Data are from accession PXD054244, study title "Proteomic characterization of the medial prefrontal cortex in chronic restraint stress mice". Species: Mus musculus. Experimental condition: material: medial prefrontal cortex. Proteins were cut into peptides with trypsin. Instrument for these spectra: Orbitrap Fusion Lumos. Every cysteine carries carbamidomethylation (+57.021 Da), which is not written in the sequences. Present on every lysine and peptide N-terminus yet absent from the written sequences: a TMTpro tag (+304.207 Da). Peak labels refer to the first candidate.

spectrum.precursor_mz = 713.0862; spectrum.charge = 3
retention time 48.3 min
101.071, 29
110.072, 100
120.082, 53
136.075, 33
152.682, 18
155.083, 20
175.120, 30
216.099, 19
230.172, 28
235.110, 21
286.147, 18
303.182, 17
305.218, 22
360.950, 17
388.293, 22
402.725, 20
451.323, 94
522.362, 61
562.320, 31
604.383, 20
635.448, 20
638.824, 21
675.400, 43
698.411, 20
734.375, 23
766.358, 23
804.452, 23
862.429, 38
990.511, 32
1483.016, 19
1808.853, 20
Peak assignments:
| m/z | ion |
|---|---|
| 451.323 | y1 |
| 522.362 | y2 |
| 635.448 | y3 |
| 562.320 | b2 |
| 675.400 | b3 |
| 804.452 | b4 |
| 990.511 | b6 |
| 101.071 | imm Q |
| 305.218 | whole tag |
Ranking:
1) EQLEADSQALLLAK | 0.99
Formula: C82[13C]14H163N19[15N]4O30; Precursor error: +3.8 ppm; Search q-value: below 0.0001; Taxon: Mus musculus; Observed mass: 2136.237 Da; Residues the ladder does not order: E1-Q2, A5-D6, S7-L11